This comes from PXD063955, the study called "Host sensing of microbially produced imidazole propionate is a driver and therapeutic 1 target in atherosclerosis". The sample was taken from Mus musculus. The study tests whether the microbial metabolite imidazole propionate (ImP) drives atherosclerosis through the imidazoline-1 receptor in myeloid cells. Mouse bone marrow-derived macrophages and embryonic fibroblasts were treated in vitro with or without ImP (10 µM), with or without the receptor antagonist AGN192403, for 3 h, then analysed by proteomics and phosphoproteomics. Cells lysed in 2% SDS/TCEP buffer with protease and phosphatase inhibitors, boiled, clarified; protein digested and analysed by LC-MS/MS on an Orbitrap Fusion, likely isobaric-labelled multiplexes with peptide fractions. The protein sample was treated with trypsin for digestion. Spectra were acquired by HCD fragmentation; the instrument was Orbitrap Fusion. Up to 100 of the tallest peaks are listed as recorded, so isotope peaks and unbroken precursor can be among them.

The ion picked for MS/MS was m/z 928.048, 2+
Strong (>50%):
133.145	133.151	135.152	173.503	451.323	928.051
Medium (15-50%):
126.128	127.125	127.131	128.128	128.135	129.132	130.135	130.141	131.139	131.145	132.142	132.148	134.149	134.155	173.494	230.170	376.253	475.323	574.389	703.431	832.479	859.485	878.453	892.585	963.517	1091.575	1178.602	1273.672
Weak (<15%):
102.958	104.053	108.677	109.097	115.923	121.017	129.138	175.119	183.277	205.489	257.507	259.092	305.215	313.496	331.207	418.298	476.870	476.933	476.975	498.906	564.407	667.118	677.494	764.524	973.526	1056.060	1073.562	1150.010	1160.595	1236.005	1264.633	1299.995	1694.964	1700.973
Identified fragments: y1 +K[+304.2071] at 451.32 | y2 +L at 564.41 | y3 +L at 677.49 | y4 +S at 764.52 | y5 +Q at 892.59 | b1 +[+304.2071]-A at 376.25 | b2 +V at 475.32 | b3 +V at 574.39 | b4 +E at 703.43 | b5 +E at 832.48 | b6 +M at 963.52 | b7 +Q at 1091.58 | b8 +S at 1178.60 | b7-H2O at 1073.56 | b8-H2O at 1160.60 | b9-H2O at 1273.67 | precursor++ at 928.05 | EE internal at 259.09 | M immonium at 104.05 | cleaved tag at 305.22 | reporter ion at 126.13 | reporter ion at 127.13 | reporter ion at 127.13 | reporter ion at 128.13 | reporter ion at 128.14 | reporter ion at 129.13 | reporter ion at 129.14 | reporter ion at 130.14 | reporter ion at 130.14 | reporter ion at 131.14 | reporter ion at 131.15 | reporter ion at 132.14 | reporter ion at 132.15 | reporter ion at 133.15 | reporter ion at 133.15 | reporter ion at 134.15 | reporter ion at 134.16 | reporter ion at 135.15
Leading candidate: [+304.2071]-AVVEEMQSLLK[+304.2071], probability 99%
Calculated mass: 1854.0782 Da
Protein: Transducin beta-like protein 2 (Tbl2, Q9R099)
Residues: 402-412
Taxon: Mus musculus
Precursor neutral mass: 1854.081 Da
Order not shown by the fragments: none